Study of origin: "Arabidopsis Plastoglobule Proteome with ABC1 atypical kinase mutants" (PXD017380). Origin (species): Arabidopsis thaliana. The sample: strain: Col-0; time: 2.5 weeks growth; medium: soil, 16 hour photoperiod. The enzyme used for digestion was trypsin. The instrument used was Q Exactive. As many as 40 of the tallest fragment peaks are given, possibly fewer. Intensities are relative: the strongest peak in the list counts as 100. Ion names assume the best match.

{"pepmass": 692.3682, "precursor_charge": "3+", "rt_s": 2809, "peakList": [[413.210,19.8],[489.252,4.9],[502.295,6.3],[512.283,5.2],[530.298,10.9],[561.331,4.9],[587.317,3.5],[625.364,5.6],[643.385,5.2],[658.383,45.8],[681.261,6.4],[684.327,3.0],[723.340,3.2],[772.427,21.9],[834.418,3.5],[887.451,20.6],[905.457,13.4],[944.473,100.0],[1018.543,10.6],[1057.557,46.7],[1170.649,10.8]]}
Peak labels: 561.331 y5, 658.383 y6, 772.427 y7, 887.451 y8, 944.473 y9, 1057.557 y10, 1170.649 y11, 489.252 b4, 834.418 b7, 905.457 b8, 1018.543 b9, 530.298 int PFTAL, 643.385 int PFTALL
Sequence: GLW[+3.9949]QPFTALLGDNPSIDVK (prob. 0.85)
PTMs: oxidation to kynurenine on W3
Chemical formula: C95H147N23O29
Calculated mass: 2074.0735 Da
Precursor mass error: +4.5 ppm
Bond coverage: 9 of 18
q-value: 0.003
Residues whose order the peaks leave open: G1-Q4, P5-T7, S15-K19